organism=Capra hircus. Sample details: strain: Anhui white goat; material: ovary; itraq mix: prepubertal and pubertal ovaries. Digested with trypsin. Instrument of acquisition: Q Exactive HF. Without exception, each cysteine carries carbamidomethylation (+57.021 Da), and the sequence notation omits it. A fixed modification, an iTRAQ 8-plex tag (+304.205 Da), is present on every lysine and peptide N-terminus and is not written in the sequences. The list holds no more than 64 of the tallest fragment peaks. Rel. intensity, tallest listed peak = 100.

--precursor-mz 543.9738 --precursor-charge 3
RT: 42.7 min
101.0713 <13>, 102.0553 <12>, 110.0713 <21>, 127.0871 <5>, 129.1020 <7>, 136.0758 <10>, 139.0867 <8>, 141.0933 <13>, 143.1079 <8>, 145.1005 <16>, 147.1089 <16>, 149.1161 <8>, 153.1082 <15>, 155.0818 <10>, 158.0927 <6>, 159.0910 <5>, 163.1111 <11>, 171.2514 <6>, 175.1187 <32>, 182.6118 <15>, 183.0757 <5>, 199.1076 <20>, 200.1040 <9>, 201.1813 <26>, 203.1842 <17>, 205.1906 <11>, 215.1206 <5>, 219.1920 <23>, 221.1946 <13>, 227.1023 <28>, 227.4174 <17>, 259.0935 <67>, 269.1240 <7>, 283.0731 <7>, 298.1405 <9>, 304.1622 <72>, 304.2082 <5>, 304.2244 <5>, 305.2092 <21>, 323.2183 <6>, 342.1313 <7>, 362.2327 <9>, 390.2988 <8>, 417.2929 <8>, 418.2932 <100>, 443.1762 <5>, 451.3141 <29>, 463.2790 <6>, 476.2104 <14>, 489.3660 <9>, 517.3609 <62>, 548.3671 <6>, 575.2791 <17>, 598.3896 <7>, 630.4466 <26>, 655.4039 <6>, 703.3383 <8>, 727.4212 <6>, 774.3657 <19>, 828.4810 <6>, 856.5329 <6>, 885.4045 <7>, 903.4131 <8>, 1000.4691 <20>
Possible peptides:
1. LVLPEAQVGDER, very strong
PTMs: only the fixed ones; Chemical formula: C64[13C]7H120N19[15N]O23; Error: -2.7 ppm; Intensity explained: 52%; Bonds covered: 10 of 11
Assigned peaks:
ion	m/z
y1+	175.1187
y2+	304.1622
y4+	476.2104
y5+	575.2791
y6+	703.3383
y7+	774.3657
y8+	903.4131
y9+	1000.4691
b1+	418.2932
b2+	517.3609
b3+	630.4466
b5+	856.5329
y1-NH3+	158.0927
y8-H2O+	885.4045
a1+	390.2988
a2+	489.3660
int(PE-CO)	199.1076
int(AQ)	200.1040
int(PE)	227.1023
int(PEA)	298.1405
imm Q	101.0713
imm E	102.0553
intact tag	305.2092